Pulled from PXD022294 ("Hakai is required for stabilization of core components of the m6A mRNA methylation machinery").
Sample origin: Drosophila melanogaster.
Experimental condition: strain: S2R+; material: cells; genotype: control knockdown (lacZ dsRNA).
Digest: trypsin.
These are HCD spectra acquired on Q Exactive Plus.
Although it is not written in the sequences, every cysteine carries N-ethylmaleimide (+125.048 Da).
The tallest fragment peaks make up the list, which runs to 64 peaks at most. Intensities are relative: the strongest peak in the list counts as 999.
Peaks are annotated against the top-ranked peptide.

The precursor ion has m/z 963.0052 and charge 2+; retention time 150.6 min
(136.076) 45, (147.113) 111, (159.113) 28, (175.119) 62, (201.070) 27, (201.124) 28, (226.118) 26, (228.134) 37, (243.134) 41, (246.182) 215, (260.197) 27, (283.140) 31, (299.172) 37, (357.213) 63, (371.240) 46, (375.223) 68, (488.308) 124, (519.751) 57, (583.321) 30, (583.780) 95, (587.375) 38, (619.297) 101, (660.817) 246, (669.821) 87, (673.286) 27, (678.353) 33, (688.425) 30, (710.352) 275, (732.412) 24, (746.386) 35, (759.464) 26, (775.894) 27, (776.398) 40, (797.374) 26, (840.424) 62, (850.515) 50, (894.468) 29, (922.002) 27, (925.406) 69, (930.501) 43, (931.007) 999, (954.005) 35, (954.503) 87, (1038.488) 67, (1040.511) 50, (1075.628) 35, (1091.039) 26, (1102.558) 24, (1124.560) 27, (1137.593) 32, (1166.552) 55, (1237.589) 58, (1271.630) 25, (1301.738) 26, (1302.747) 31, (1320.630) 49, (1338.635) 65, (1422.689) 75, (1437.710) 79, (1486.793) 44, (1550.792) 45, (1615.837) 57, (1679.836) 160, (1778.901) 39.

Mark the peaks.
  147.11 y1
  246.18 y2
  375.22 y3
  488.31 y4
  587.38 y5
  688.43 y6
  759.46 y7
  925.41 b7
  1038.49 b8
  519.75 b8²⁺
  1166.55 b9
  583.78 b9²⁺
  1237.59 b10
  619.30 b10²⁺
  1338.64 b11
  669.82 b11²⁺
  1437.71 b12
  1550.79 b13
  775.89 b13²⁺
  1679.84 b14
  840.42 b14²⁺
  1778.90 b15
  357.21 y3-H2O
  746.39 y13-NH3²⁺
  1102.56 b9-CH4SO
  1320.63 b11-H2O
  660.82 b11-H2O²⁺
  710.35 b12-H2O²⁺
  1486.79 b13-CH4SO
  1615.84 b14-CH4SO
  931.01 precursor-CH4SO²⁺
  954.01 precursor-H2O²⁺
  954.50 precursor-NH3²⁺
  201.12 internal TV
  243.13 internal EL
  136.08 Imm-Y
  776.40 b13²⁺ iso1

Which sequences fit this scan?
RLM(ox)YSEELQATVLEVK
Conf.: 99%

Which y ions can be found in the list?
y1, y2, y3, y4, y5, y6 and y7.